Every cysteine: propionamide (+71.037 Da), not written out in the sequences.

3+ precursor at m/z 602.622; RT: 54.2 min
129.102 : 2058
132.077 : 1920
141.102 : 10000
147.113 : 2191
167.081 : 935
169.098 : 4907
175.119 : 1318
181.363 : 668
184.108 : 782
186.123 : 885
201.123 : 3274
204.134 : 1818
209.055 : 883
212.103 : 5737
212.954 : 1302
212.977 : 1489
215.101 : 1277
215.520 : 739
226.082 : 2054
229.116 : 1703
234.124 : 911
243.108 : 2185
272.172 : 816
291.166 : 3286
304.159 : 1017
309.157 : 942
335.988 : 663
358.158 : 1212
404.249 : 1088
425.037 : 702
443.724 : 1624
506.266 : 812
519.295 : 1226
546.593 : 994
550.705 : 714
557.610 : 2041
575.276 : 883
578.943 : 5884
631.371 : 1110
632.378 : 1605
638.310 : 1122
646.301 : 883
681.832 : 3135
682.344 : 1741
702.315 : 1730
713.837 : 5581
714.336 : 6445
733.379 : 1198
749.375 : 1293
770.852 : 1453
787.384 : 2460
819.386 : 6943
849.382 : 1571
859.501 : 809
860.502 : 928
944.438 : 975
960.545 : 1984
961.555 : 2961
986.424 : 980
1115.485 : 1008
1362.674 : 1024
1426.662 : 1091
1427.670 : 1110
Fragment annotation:
147.113 y1 +K
204.134 y2 +G
291.166 y3 +S
702.315 y6 +YM(+15.99)T
849.382 y7 +F
1115.485 y9 +EH
1426.662 y12 +PTL
713.837 y12 2+
770.852 y13 2+ +N
819.386 y14 2+ +P
546.593 y14 3+
578.943 y15 3+ +P
169.098 b2 +AP
129.102 y1-H2O
186.123 y2-H2O
638.310 y6-CH4SO
1362.674 y12-CH4SO
787.384 y14-CH4SO 2+
141.102 a2
309.157 internal PPN
714.336 y12 2+ M+1
1427.670 y12 M+1
Best hit: APPNPTLEHFYM(+15.99)TSGK 0.99
PTMs: oxidation on M12 | Calculated monoisotopic mass: 1804.8454 Da | Matched intensity: 52% | Cleavages seen: 10 of 15 | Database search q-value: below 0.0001 | Taxon: Bos taurus | Stretches of unproven order: P5-L7, E8-H9, Y11-T13

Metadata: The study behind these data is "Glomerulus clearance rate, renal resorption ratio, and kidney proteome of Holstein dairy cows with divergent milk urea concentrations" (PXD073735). Organism(s): Bos taurus. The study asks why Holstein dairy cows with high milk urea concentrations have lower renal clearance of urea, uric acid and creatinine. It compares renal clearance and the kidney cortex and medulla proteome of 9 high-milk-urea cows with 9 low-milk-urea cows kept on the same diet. Sample conditions: strain: German Holstein; material: kidney cortex and medulla; medium: total mixed ration, 15% crude protein. The protease here was trypsin. Spectrometer: Q Exactive HF.